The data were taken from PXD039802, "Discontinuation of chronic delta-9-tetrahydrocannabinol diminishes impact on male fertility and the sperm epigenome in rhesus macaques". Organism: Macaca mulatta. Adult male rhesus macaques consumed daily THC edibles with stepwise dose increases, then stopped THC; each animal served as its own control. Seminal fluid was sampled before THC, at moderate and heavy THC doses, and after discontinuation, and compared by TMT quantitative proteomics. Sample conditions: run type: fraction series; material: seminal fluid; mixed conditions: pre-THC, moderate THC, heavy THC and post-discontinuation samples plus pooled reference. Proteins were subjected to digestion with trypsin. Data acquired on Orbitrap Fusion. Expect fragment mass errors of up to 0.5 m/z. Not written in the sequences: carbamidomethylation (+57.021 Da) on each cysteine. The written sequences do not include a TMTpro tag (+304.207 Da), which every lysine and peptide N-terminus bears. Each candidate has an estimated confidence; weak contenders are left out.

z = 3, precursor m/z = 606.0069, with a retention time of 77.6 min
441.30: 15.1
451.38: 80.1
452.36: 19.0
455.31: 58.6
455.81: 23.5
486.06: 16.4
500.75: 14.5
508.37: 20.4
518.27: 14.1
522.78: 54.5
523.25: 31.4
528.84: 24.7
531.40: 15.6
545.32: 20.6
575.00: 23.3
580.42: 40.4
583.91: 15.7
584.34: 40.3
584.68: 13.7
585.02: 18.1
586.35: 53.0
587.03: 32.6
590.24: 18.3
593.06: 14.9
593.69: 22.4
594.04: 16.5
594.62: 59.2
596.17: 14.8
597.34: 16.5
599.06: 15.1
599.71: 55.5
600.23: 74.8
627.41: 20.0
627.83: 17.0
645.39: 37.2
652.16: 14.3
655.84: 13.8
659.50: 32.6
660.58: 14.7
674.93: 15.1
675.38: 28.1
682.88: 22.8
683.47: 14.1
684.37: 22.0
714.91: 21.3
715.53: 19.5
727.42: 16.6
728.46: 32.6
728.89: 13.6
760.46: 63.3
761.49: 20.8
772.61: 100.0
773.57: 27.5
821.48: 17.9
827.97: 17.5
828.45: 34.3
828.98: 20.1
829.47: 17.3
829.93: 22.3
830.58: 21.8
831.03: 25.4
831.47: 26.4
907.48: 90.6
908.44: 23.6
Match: IIAGLHFDQEVNR 0.99
Modifications: only the fixed ones | Matched intensity: 41% | Bond coverage: 8 of 12 | Cleavage: one end was not made by the enzyme | Residues the ladder does not order: I1-I2, A3-G4, Q9-E10, V11-N12
What each peak is:
b6^2: 455.31
y8^2: 522.78
b7^2: 528.84
b2: 531.40
b8^2: 586.35
prec-H2O^3: 600.23
y5-H2O: 627.41
y5: 645.39
b4: 659.50
b4 M+1: 660.58
b10^2: 714.91
y6: 760.46
y6 M+1: 761.49
b5: 772.61
b5 M+1: 773.57
b12^2: 821.48
y7: 907.48
y7 M+1: 908.44